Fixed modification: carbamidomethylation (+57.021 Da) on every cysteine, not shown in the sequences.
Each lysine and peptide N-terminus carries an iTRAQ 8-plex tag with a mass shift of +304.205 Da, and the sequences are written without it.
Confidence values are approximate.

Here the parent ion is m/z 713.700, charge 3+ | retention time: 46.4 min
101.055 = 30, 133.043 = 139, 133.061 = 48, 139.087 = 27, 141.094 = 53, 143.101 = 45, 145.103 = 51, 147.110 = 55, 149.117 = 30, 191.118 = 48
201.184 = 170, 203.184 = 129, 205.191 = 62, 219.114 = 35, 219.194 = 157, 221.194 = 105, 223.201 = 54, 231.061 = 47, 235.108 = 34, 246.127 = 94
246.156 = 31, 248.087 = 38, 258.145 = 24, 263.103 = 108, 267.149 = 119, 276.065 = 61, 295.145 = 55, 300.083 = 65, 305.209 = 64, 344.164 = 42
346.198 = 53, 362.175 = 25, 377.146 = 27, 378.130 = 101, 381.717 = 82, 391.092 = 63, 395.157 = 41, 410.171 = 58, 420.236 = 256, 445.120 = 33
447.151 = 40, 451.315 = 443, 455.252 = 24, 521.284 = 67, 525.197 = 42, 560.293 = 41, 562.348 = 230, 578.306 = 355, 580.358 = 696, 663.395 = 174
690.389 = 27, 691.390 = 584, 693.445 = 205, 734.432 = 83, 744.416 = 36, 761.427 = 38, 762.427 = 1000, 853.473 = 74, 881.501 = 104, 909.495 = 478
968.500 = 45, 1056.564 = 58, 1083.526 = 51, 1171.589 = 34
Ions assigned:
451.315 y1 +K
580.358 y2 +E
693.445 y3 +I
853.473 y4 +C
968.500 y5 +D
1083.526 y6 +D
420.236 b1 +D
521.284 b2 +T
578.306 b3 +G
691.390 b4 +L
762.427 b5 +A
909.495 b6 +F
1056.564 b7 +F
1171.589 b8 +D
562.348 y2-H2O
560.293 b3-H2O
744.416 b5-H2O
663.395 a4
734.432 a5
881.501 a6
191.118 AF-CO internal
219.114 AF internal
231.061 DD internal
235.108 FD-CO internal
263.103 FD internal
267.149 FF-CO internal
276.065 DC internal
295.145 FF internal
378.130 FDD internal
391.092 DDC internal
410.171 FFD internal
525.197 FFDD internal
133.043 imm. C(cam)
305.209 tag ion
Shortlist: {"DTGLAFFDDCIEK": "high"}
Mods: only the fixed ones
Calculated monoisotopic mass: 2138.0815 Da
Bonds covered: 12 of 12
Measured neutral mass: 2138.078 Da

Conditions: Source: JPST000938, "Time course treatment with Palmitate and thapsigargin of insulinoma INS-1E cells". Organism of origin: Rattus rattus. Recorded for this sample: material: INS-1E insulinoma cells; strain: INS-1E. The peptides result from digestion with trypsin. For these measurements the instrument was LTQ Orbitrap Velos and fragmentation was done by HCD.